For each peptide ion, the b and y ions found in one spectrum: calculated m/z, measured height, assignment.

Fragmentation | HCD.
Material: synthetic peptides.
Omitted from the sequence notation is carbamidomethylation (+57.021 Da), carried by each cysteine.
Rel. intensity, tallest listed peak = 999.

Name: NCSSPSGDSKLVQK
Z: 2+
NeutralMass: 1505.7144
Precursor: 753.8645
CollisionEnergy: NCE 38
mz: [147.113, 275.081, 275.171, 362.113, 374.240, 449.145, 487.324, 529.796, 615.419, 702.451, 817.478, 874.499, 961.531, 1058.584, 1133.489, 1145.616, 1232.648]
RelativeIntensity: [142, 999, 150, 124, 101, 33, 159, 172, 55, 193, 39, 104, 138, 484, 36, 97, 135]
assignment: ["y1", "b2", "y2", "b3", "y3", "b4", "y4", "y10 2+", "y5", "y6", "y7", "y8", "y9", "y10", "b11", "y11", "y12"]

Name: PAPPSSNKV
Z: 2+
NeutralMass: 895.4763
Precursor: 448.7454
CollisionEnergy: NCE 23
mz: [118.086, 169.097, 246.181, 266.150, 316.174, 360.224, 363.203, 364.701, 390.206, 400.219, 447.256, 450.235, 534.288, 537.267, 631.341, 651.310, 728.394, 779.405, 799.431]
RelativeIntensity: [8, 192, 7, 12, 19, 3, 6, 999, 3, 12, 3, 4, 10, 4, 90, 10, 354, 3, 35]
assignment: ["y1", "b2", "y2", "b3", "y6 2+", "y3", "b4", "y7 2+", "b8 2+", "y8 2+", "y4", "b5", "y5", "b6", "y6", "b7", "y7", "b8", "y8"]

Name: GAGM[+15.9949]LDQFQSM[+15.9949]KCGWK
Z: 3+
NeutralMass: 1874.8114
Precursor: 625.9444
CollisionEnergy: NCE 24
mz: [129.066, 147.113, 186.087, 333.123, 333.192, 390.214, 446.207, 456.707, 520.736, 550.244, 561.234, 594.270, 658.300, 678.339, 689.292, 715.813, 772.355, 825.375, 836.361, 845.873, 874.384, 912.407, 1040.465, 1187.534]
RelativeIntensity: [176, 68, 134, 190, 13, 27, 64, 59, 46, 66, 31, 116, 180, 20, 10, 728, 999, 21, 15, 146, 657, 46, 20, 9]
assignment: ["b2", "y1", "b3", "b4", "y2", "y3", "b5", "y7 2+", "y8 2+", "y4", "b6", "y9 2+", "y10 2+", "y5", "b7", "y11 2+", "y12 2+", "y6", "b8", "y13 2+", "y14 2+", "y7", "y8", "y9"]